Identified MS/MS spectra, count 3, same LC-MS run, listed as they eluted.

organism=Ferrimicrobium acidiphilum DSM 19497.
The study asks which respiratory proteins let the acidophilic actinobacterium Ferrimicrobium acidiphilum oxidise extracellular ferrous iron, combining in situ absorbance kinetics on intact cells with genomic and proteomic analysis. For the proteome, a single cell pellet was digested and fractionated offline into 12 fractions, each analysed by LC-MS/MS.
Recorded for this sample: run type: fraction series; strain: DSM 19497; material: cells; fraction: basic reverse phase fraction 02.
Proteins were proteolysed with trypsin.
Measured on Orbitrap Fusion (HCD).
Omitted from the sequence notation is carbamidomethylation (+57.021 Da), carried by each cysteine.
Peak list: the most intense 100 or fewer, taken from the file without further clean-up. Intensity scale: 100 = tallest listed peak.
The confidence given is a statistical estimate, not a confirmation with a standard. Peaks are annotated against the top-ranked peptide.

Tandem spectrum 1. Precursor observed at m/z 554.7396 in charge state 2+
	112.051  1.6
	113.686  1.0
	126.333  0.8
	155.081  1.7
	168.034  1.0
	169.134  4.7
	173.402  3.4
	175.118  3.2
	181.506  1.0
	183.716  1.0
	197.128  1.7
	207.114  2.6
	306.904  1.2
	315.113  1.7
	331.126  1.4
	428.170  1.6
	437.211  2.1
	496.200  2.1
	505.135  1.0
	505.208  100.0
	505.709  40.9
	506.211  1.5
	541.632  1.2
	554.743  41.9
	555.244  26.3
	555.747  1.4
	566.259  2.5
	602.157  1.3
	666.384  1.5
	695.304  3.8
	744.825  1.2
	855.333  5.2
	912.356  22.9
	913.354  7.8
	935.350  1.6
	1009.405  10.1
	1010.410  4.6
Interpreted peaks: 175.12 -> y1 +R | 437.21 -> y3 +FD | 566.26 -> y4 +E | 695.30 -> y5 +E | 855.33 -> y6 +C | 428.17 -> y6 2+ | 912.36 -> y7 +G | 1009.41 -> y8 +P | 505.21 -> y8 2+ | 197.13 -> b2 +VP | 496.20 -> y8-H2O 2+ | 169.13 -> a2 | 554.74 -> precursor 2+ | 155.08 -> internal PG | 315.11 -> internal PGC | 505.71 -> y8 2+ M+1 | 506.21 -> y8 2+ M+2 | 555.24 -> precursor 2+ M+1 | 555.75 -> precursor 2+ M+2 | 913.35 -> y7 M+1 | 1010.41 -> y8 M+1
Candidate peptides:
* VPGCEEFDR - 0.99
PTMs: only the fixed ones
Elemental formula: C46H69N13O17S
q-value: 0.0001
Protein: GDP-mannose-dependent alpha-(1-6)-phosphatidylinositol monomannoside mannosyltransferase (pimB1, A0A0D8FXN8)
Protein positions: 41-49
Order not fixed by the main ion series: F7-D8

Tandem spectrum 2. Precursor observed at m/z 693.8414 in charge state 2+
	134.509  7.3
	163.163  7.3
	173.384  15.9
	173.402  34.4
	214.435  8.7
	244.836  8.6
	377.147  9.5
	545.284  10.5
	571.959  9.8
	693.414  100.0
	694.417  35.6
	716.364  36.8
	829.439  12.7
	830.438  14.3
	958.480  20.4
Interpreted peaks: 716.36 -> y6 | 829.44 -> y7 +L | 958.48 -> y8 +E
Candidate peptides:
* EEAVELPEVSER - 0.90
PTMs: none
Elemental formula: C58H95N15O24
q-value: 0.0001
Protein: glycine dehydrogenase (aminomethyl-transferring) (gcvPB, A0A0D8FXH1)
Protein positions: 59-70
Order not fixed by the main ion series: E1-V4, P7-R12

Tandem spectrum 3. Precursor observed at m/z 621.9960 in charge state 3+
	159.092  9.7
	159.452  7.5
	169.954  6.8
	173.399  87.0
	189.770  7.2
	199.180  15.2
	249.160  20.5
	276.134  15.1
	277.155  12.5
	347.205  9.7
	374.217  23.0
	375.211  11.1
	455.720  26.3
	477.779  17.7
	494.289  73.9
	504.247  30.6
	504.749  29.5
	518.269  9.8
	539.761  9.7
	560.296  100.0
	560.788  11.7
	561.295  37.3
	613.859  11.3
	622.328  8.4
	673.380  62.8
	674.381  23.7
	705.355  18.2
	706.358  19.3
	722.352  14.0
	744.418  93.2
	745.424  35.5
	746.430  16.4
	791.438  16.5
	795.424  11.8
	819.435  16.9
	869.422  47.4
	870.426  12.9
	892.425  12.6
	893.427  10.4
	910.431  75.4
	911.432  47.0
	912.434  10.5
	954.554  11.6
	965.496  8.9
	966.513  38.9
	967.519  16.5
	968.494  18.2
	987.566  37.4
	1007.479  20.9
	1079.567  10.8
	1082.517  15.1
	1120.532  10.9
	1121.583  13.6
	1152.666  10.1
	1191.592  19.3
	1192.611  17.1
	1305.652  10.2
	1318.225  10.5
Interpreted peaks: 374.22 -> y3 +AQR | 560.30 -> y4 +W | 673.38 -> y5 +L | 744.42 -> y6 +A | 954.55 -> y8 +PL | 477.78 -> y8 2+ | 910.43 -> b9 | 455.72 -> b9 2+ | 1007.48 -> b10 +P | 504.25 -> b10 2+ | 560.79 -> b11 2+ +L | 1191.59 -> b12 +A | 706.36 -> b7-H2O | 892.43 -> b9-H2O | 199.18 -> a2 | 159.09 -> Imm-W | 504.75 -> b10 2+ M+1 | 561.30 -> y4 M+1 | 674.38 -> y5 M+1 | 745.42 -> y6 M+1 | 746.43 -> y6 M+2 | 893.43 -> b9-H2O M+1 | 911.43 -> b9 M+1 | 912.43 -> b9 M+2
Candidate peptides:
* LLASHSDADPLALWAQR - 0.90
PTMs: none
Elemental formula: C83H130N24O25
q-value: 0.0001
Protein: Putative transporter (FEAC_21260, A0A0D8FS83)
Protein positions: 268-284
Order not fixed by the main ion series: L1-D9, A15-R17